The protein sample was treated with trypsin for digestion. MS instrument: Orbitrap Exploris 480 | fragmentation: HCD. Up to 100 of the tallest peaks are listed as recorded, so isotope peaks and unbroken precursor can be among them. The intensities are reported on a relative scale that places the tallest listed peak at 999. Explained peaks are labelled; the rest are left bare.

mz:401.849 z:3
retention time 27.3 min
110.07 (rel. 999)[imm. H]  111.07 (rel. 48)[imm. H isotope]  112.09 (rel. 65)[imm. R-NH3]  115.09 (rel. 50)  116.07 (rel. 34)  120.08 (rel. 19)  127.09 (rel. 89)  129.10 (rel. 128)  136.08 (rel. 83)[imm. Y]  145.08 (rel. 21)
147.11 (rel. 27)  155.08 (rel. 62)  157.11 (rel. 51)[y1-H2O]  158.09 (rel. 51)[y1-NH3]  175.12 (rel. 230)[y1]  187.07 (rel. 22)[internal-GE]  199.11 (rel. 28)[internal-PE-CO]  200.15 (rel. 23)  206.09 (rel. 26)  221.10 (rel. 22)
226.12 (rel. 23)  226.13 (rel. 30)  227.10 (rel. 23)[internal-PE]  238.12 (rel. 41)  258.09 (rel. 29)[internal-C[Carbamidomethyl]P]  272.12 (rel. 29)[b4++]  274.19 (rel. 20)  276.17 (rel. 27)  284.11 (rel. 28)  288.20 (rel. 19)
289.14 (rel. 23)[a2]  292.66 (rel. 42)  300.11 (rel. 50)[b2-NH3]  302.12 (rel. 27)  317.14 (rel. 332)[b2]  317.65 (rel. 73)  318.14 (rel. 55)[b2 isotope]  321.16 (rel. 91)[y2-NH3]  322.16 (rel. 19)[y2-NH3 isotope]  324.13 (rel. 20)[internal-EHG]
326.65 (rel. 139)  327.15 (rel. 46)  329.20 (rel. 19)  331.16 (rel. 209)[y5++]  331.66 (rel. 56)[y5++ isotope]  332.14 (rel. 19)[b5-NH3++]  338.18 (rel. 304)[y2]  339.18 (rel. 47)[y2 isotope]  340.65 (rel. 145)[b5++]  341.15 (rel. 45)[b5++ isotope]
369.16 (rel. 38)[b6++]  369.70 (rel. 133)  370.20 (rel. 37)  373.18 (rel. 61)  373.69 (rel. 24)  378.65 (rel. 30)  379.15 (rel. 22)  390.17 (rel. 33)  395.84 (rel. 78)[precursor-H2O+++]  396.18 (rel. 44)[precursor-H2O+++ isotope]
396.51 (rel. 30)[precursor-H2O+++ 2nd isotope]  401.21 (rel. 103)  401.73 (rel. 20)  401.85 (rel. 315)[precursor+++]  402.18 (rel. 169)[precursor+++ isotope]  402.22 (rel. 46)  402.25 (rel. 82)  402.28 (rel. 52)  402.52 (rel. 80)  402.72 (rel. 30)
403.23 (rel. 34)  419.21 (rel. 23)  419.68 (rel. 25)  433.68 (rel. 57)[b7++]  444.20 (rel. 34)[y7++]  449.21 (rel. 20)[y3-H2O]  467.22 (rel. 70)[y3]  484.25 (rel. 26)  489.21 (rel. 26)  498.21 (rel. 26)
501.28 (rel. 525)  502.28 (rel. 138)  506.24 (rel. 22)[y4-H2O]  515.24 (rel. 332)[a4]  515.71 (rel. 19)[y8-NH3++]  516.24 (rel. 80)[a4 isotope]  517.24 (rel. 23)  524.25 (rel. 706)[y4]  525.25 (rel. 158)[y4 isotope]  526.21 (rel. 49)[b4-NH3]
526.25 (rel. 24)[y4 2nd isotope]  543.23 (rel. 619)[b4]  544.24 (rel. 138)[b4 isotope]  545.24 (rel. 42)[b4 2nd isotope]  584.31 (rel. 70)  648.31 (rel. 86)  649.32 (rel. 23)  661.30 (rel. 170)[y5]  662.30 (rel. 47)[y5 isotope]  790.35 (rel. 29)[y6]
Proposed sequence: RC[Carbamidomethyl]PEHGEYR
Probability correct: 0.99
Next best: n/a
Modified residues: carbamidomethylation on C2
Elemental formula: C49H74N18O16S
Monoisotopic mass: 1202.5251 Da
Cleavages seen: 7 of 8
Observed mass: 1202.525 Da
Stretches of unproven order: R1-C2